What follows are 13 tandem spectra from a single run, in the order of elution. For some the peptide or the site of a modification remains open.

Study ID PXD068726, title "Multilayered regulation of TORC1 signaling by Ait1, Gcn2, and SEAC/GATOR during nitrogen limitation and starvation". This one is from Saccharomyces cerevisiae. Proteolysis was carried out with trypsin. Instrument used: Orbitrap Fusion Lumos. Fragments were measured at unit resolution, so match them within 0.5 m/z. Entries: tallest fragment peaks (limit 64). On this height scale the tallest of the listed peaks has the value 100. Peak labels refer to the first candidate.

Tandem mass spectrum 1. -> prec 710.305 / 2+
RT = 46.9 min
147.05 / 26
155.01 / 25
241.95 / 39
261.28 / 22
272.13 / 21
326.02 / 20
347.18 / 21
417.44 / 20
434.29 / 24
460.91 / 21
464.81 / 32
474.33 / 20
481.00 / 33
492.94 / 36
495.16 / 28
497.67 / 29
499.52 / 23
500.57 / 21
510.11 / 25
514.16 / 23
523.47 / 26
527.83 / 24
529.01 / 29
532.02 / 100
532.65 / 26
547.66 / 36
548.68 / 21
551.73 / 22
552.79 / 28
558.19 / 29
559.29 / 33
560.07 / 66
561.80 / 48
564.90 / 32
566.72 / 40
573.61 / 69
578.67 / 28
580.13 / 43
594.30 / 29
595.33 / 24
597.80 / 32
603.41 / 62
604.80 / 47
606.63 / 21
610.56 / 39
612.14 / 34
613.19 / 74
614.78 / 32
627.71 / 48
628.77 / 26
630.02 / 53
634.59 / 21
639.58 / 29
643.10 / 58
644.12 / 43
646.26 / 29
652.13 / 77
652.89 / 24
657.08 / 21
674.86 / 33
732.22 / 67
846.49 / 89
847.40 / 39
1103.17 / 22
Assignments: y1 +K = 147.05; y3 +NR = 417.44; y4 +G = 474.33; y5 +E = 603.41; y6 +E = 732.22; y7 +N = 846.49; y9-H3PO4++ = 532.02; y7 13C = 847.40
What it could be:
1) GTTS(ph)FNEEGNRK, 0.75
2) GT(ph)TSFNEEGNRK, 0.15
3) GTT(ph)SFNEEGNRK, 0.10
Localization is not certain.

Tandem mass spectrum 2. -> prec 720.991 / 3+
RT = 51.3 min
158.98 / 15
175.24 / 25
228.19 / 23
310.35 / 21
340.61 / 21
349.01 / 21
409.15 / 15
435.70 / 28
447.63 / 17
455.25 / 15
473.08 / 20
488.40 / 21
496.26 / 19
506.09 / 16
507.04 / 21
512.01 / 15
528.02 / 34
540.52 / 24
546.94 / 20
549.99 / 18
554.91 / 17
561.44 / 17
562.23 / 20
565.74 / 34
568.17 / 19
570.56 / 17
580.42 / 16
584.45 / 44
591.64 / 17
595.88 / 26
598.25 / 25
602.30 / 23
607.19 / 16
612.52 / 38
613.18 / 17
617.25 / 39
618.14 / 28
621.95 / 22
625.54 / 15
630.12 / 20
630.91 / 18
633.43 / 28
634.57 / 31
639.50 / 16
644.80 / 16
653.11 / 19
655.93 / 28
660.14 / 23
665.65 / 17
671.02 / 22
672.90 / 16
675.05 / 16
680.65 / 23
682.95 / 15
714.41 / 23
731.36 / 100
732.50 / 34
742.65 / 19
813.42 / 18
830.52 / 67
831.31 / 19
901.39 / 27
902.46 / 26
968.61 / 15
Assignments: y1 +R = 175.24; y5 = 617.25; y6 +N = 731.36; y7 +V = 830.52; b2 +LN = 228.19; b6 = 584.45; b11++ = 580.42; y6-NH3 = 714.41; y7-NH3 = 813.42; y6 13C = 732.50
What it could be:
1) LNGGKNDDDDDTAVNNDNVR, 0.90
PTMs: none
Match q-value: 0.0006
Stretches of unproven order: L1-N2, G3-N6, T12-A13, N16-V19

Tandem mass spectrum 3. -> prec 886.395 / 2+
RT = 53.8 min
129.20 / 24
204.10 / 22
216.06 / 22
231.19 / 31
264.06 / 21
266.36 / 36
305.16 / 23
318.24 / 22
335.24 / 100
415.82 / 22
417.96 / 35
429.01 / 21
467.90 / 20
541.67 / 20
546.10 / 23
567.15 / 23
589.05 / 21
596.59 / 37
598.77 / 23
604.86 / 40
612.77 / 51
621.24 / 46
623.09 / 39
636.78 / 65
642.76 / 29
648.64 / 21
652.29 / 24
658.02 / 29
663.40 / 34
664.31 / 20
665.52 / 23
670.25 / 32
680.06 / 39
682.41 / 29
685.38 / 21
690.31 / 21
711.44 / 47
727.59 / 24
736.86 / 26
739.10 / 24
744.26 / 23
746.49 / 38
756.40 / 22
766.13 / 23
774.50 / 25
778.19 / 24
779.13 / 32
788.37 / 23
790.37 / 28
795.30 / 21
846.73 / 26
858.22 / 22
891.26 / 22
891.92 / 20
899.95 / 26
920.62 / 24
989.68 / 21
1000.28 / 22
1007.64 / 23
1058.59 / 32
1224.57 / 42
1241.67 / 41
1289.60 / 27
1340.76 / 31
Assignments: y2 +GK = 204.10; y10 = 1058.59; y13++ +PPS = 670.25; b2 +KH = 266.36; y1-H2O = 129.20; y13-H3PO4 = 1241.67; b3-H3PO4 = 335.24
What it could be:
1) KHS(ph)PPSS(ph)PSSTTTLGK, 0.55
2) KHS(ph)PPSSPSSTT(ph)TLGK, 0.10
3) KHS(ph)PPS(ph)SPSSTTTLGK, 0.10
4) something else, 0.25
Localization is not certain.

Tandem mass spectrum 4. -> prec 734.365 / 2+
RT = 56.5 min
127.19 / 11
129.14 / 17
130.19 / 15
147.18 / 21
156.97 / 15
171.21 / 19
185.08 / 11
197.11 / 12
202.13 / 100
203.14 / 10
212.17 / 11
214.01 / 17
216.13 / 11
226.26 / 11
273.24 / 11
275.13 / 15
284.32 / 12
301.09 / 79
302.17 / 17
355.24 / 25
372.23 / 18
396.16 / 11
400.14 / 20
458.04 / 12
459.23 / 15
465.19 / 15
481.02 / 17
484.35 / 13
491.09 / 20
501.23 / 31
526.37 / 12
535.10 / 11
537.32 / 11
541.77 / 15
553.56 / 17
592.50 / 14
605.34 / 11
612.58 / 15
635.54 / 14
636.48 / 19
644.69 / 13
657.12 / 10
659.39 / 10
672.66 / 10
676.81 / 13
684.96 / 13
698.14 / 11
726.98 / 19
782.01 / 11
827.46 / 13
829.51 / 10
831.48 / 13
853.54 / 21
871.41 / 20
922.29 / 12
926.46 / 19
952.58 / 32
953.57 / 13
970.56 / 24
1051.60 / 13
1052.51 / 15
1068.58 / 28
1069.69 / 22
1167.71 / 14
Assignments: y1 +K = 147.18; y2 +K = 275.13; y4 +PE = 501.23; y9 = 1068.58; y10 +V = 1167.71; b2 +SN = 202.13; b3 +V = 301.09; b4 +V = 400.14; y1-H2O = 129.14; y8-H3PO4 = 871.41; y9-H3PO4 = 970.56; b2-NH3 = 185.08; a3 = 273.24; a4 = 372.23
What it could be:
1) SNVVVAETS(ph)PEKK, 0.80
2) SNVVVAET(ph)SPEKK, 0.15
Localization is not certain.

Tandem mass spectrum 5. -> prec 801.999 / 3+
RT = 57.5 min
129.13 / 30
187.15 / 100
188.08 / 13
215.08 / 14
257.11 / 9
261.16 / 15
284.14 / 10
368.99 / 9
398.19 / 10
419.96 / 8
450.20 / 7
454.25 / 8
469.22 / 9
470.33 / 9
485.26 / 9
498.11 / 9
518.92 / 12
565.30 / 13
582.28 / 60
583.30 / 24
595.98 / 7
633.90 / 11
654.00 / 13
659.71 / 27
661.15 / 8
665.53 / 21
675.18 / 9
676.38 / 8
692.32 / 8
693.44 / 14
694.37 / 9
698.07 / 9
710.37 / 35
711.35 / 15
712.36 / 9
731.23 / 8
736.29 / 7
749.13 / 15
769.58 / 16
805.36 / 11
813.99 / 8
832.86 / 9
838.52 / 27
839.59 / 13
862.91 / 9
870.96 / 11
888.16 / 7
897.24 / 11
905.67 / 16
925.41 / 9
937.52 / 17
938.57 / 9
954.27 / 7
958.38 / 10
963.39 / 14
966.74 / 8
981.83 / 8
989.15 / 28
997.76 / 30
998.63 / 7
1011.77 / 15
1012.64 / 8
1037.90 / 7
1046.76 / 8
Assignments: y2 +NK = 261.16; y3 +H = 398.19; y4 +S = 485.26; y5 +P = 582.28; y6 +K = 710.37; y7 +K = 838.52; y7++ = 419.96; y8 +V = 937.52; y9++ +V = 518.92; y11++ +DD = 633.90; y13++ +DD = 749.13; y15++ +DE = 870.96; y16++ +S(ph) = 954.27; y17++ +D = 1011.77; b2 +TL = 215.08; y1-H2O = 129.13; y5-NH3 = 565.30; y6-H2O = 692.32; b3-H3PO4 = 284.14; b15-H3PO4++ = 862.91; a2 = 187.15; y8++ or a4 = 469.22; precursor-H3PO4+++ = 769.58; y5 13C = 583.30; y6 13C = 711.35; y7 13C = 839.59; y8 13C = 938.57
What it could be:
1) TLS(ph)DS(ph)DEDDDDVVKKPSHNK, 0.90
2) T(ph)LSDS(ph)DEDDDDVVKKPSHNK, 0.05
Localization is not certain.
PTMs: phosphorylation on S3 and phosphorylation on S5
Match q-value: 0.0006
Stretches of unproven order: T1-L2, D6-E7, N19-K20

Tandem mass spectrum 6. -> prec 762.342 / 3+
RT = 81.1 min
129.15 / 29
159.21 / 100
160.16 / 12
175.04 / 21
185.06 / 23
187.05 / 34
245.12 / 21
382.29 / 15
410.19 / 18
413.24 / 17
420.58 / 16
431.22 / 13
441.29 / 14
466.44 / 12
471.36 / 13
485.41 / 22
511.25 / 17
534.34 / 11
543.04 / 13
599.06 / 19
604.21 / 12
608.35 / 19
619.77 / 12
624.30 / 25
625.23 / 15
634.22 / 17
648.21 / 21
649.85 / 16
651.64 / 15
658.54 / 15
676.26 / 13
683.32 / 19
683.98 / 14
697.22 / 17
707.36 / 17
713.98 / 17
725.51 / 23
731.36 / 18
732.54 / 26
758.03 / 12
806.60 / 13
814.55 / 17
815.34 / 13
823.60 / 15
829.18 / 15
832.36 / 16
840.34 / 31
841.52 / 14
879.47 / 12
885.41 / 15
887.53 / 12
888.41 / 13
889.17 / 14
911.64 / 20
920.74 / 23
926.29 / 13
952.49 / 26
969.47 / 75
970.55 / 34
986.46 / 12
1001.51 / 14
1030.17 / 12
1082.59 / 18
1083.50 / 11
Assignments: y5 = 534.34; y6 +N = 648.21; y7 +T(ph) = 829.18; y9 +AT = 1001.51; b2 +SA = 159.21; b4 +NH = 410.19; b5 +T = 511.25; b6 +L = 624.30; b7 +T = 725.51; b8 +D = 840.34; b9 +E = 969.47; b9++ = 485.41; b10 +L = 1082.59; y1-H2O = 129.15; y7-H3PO4 = 731.36; y8-H3PO4 = 832.36; b7-H2O = 707.36; b9-NH3 = 952.49; a3 or y2-NH3 = 245.12; b8 13C = 841.52; b9 13C = 970.55; b10 13C = 1083.50
What it could be:
1) SANHTLTDELTTATT(ph)NTNGDK, 0.85
2) SANHTLTDELTTAT(ph)TNTNGDK, 0.10
Localization is not certain.
PTMs: phosphorylation on T15
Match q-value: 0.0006
Stretches of unproven order: S1-A2, N3-H4, A13-T14, T17-K21

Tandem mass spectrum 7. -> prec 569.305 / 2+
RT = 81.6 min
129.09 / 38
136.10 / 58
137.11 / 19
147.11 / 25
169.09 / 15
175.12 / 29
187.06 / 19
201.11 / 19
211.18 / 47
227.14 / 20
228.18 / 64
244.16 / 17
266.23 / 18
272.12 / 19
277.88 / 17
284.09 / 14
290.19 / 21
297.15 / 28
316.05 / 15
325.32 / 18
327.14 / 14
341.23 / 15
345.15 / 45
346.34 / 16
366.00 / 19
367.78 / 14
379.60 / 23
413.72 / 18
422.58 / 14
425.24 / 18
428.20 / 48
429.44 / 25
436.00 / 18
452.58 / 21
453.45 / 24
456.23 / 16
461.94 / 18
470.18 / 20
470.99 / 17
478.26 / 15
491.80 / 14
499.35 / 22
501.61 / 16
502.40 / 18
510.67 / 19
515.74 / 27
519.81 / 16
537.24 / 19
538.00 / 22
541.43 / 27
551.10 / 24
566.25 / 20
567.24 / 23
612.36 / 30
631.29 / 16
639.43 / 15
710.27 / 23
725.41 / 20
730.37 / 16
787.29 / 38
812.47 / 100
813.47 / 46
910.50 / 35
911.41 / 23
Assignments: y1 +K = 147.11; y3 +PT = 345.15; y5 +IT(ph) = 639.43; y6 +A = 710.27; y8 +SI = 910.50; y9++ +Q = 519.81; b2 +VQ = 228.18; b4 +SI = 428.20; b5 +A = 499.35; y1-H2O = 129.09; y5-H3PO4 = 541.43; y7-H3PO4 = 725.41; y8-H3PO4 = 812.47; b2-NH3 = 211.18; b3-H2O = 297.15; b6 or y6-H3PO4 = 612.36; y8-H3PO4 13C = 813.47; y8 13C = 911.41
What it could be:
1) VQSIAIT(ph)PTK, 0.90
2) VQSIAITPT(ph)K, 0.10
Localization is not certain.
PTMs: phosphorylation on T7
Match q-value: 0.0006
Stretches of unproven order: S3-I4, I6-T7, P8-T9

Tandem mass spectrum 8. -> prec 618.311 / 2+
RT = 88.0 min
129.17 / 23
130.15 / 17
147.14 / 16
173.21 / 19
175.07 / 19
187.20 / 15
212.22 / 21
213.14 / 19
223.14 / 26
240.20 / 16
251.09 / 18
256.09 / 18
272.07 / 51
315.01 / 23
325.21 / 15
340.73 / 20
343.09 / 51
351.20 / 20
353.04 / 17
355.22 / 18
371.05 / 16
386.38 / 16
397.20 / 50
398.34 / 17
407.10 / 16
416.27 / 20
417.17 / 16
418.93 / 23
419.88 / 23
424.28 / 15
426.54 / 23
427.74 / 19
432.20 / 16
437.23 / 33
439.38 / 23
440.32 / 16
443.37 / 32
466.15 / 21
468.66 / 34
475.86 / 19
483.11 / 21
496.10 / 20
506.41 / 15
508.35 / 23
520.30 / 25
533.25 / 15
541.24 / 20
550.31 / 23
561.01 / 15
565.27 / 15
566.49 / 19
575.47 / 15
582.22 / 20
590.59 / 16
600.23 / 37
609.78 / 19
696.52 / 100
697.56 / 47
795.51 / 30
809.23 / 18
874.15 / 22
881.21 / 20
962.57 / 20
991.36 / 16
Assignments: y1 +K = 147.14; y3 +HL = 397.20; y6 +SIV = 696.52; y7 +V = 795.51; y1-H2O = 129.17; b3-H3PO4 = 272.07; b4-H3PO4 = 343.09; y3 13C = 398.34; y6 13C = 697.56
What it could be:
1) S(ph)DSAVSIVHLK, 0.70
2) SDS(ph)AVSIVHLK, 0.30
Localization is not certain.

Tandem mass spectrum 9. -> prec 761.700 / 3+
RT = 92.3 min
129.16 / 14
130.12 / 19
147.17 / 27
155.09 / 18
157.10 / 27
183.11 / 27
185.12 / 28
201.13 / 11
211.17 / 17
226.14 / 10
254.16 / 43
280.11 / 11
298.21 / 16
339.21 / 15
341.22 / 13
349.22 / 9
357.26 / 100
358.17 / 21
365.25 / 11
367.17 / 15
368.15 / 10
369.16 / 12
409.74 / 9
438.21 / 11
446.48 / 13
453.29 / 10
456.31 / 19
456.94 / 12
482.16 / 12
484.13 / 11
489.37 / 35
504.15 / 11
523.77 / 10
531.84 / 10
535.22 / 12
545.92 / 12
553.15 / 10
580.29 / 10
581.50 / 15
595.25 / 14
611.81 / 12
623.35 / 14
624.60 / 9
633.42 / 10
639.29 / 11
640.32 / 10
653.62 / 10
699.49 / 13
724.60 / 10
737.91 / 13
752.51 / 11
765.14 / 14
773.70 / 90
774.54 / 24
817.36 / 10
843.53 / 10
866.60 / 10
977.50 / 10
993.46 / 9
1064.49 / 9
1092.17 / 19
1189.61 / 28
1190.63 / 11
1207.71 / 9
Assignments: y1 +K = 147.17; y3 +PI = 357.26; y4 +V = 456.31; y11++ = 611.81; y14++ +PPE = 773.70; b2 +SP = 185.12; b5 +S(ph)ID = 580.29; y1-H2O = 129.16; y1-NH3 = 130.12; y3-H2O = 339.21; b3-H3PO4 = 254.16; b4-H3PO4 = 367.17; a2 = 157.10; b5-H3PO4 or b10-H3PO4++ = 482.16; b8-H2O or y15++ = 817.36; y3 13C = 358.17
What it could be:
1) SPS(ph)IDASPPENNSSHNIVPIK, 0.65
2) SPSIDAS(ph)PPENNSSHNIVPIK, 0.20
3) S(ph)PSIDASPPENNSSHNIVPIK, 0.10
Localization is not certain.

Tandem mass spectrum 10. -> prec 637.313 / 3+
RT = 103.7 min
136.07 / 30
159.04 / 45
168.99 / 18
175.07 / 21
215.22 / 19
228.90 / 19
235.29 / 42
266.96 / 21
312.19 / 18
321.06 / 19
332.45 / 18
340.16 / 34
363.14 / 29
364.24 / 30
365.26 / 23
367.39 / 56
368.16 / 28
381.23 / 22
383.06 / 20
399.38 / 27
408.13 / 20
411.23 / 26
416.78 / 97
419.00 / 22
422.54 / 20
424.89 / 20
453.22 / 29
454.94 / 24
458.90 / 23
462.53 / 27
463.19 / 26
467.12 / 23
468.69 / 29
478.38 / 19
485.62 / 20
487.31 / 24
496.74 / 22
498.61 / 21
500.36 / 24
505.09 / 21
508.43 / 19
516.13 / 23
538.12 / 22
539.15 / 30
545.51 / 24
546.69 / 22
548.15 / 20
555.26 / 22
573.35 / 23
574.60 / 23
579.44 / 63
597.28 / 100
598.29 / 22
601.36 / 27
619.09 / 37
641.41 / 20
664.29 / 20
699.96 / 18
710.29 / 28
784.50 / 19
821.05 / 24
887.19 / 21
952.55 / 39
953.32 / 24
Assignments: y3 +ESK = 363.14; y4 +H = 500.36; y5 +P = 597.28; y6 +I = 710.29; y8 +LE = 952.55; b3 +KS(ph)S = 383.06; b6-H3PO4 = 664.29; b7-H3PO4++ = 381.23; b9-H3PO4++ = 487.31; y5 13C = 598.29
What it could be:
1) KS(ph)SLVS(ph)PVLEIPHESK, 0.50
2) KS(ph)S(ph)LVSPVLEIPHESK, 0.30
3) KSS(ph)LVS(ph)PVLEIPHESK, 0.20
Localization is not certain.

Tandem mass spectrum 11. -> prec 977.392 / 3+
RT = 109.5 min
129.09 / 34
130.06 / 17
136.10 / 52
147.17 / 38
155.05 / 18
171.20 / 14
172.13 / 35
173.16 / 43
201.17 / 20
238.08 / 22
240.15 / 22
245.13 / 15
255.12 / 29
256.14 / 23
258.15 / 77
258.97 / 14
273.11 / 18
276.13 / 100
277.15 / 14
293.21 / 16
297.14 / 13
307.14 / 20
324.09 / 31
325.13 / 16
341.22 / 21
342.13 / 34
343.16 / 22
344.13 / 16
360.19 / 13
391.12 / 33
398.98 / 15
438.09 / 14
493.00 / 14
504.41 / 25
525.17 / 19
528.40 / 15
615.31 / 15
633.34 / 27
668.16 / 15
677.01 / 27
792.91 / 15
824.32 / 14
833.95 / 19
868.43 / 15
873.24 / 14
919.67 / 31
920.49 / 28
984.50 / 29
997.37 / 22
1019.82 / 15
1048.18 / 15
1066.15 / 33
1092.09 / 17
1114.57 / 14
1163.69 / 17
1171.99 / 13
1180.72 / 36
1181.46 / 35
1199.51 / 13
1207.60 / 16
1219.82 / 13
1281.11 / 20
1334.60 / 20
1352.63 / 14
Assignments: y1 +K = 147.17; y2 +E = 276.13; y3 +D = 391.12; y4 +I = 504.41; y5 +E = 633.34; y9 = 1180.72; y11 +GD = 1352.63; y11++ = 677.01; y18++ = 1114.57; y19++ +D = 1171.99; b2 +NG = 172.13; b3 +T = 273.11; b4 +S = 360.19; b19++ = 1092.09; y1-H2O = 129.09; y5-H2O = 615.31; y11-H2O = 1334.60; y16-H3PO4++ = 919.67; b2-NH3 = 155.05; b3-H2O = 255.12; b4-H2O = 342.13; a3 = 245.13; imm(Y) = 136.10
What it could be:
1) NGTSIDDYEGDES(ph)DGDRIYDEIDEK, 0.85
2) NGTSIDDY(ph)EGDESDGDRIYDEIDEK, 0.10
Localization is not certain.
PTMs: phosphorylation on S13
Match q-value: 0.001
Stretches of unproven order: N1-G2, I5-D6, Y8-D14, G15-D16, R17-Y19

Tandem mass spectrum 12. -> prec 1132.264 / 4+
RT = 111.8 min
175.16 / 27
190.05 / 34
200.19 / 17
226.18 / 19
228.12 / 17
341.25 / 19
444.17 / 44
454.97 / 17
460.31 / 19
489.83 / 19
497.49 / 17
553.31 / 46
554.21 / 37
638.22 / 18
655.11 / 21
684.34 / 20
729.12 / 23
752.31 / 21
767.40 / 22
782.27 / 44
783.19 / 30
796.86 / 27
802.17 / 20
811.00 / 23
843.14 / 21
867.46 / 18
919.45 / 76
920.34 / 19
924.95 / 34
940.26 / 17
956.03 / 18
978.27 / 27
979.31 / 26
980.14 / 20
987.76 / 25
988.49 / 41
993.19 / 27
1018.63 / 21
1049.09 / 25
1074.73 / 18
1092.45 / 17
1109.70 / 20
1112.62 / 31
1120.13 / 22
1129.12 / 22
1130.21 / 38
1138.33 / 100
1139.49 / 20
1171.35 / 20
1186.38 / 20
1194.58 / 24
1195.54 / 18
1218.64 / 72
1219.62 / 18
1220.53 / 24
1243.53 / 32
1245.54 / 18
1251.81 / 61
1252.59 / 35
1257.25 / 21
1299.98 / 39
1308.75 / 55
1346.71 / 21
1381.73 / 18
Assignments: y1 +R = 175.16; y4 +SQY = 553.31; y6 +ND = 782.27; y7 +H = 919.45; y7++ = 460.31; y10 +GLE = 1218.64; y11 +Q = 1346.71; y18++ = 1109.70; y19++ +G = 1138.33; y20++ +I = 1194.58; y20+++ = 796.86; y21++ +N = 1251.81; b1 +(ac)-M(ox) = 190.05; b5 = 655.11; b15++ = 843.14; y19-H2O++ = 1129.12; b4-H3PO4 = 444.17; b5-NH3 = 638.22; b10-H3PO4 = 1112.62; y7 13C = 920.34; y10 13C = 1219.62
What it could be:
1) (ac)-M(ox)NT(ph)GISPKQDDASNSNLLNIGQDHSLQYQGLEHNDSQYR, 0.65
2) (ac)-M(ox)NTGIS(ph)PKQDDASNSNLLNIGQDHSLQYQGLEHNDSQYR, 0.25
Localization is not certain.

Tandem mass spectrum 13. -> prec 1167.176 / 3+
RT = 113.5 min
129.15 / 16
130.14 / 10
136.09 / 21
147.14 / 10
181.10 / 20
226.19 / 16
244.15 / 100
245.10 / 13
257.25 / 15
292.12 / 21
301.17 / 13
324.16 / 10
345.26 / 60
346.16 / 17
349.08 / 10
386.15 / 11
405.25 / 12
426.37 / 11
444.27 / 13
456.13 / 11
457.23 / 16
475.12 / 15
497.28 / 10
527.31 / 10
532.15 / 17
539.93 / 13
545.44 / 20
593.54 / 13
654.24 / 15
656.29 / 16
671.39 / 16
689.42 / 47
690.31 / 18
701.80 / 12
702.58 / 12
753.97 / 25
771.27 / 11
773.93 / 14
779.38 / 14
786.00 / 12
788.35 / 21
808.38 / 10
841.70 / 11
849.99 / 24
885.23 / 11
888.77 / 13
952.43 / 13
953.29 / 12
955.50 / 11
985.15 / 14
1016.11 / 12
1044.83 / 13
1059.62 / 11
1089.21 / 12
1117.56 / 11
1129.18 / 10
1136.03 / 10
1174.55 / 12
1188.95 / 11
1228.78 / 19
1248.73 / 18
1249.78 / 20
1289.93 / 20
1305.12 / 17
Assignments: y1 +K = 147.14; y2 +P = 244.15; y3 +T = 345.26; y4 +V = 444.27; y5 +T = 545.44; y7 +GS = 689.42; b2 +YQ = 292.12; b3 +L = 405.25; y1-H2O = 129.15; y2-H2O = 226.19; y5-H2O = 527.31; y7-H2O = 671.39; y12-H3PO4 = 1248.73; y8 or y14++ = 788.35; imm(Y) = 136.09; y7 13C = 690.31
What it could be:
1) YQLSNANSTMVENDENDDINS(ph)NYVGSTVTPK, 0.30
2) YQLSNANS(ph)TMVENDENDDINSNYVGSTVTPK, 0.25
3) YQLS(ph)NANSTMVENDENDDINSNYVGSTVTPK, 0.20
4) YQLSNANST(ph)MVENDENDDINSNYVGSTVTPK, 0.15
Localization is not certain.